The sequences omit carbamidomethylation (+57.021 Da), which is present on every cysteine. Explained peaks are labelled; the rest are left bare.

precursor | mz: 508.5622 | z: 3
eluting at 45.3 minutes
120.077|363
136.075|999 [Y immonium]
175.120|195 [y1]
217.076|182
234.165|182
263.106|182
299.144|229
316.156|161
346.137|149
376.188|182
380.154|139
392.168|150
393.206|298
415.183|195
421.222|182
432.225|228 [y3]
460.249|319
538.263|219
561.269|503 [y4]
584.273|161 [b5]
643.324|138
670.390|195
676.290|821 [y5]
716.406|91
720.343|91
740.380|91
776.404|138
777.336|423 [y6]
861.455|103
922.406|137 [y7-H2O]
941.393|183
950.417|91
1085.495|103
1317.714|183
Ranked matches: {"SGIYYYTDEQER": "99%"}
Calculated monoisotopic mass: 1522.6576 Da

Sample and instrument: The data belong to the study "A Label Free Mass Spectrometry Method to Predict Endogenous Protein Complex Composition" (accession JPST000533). Origin (species): Arabidopsis thaliana. The peptides come from proteins digested with trypsin.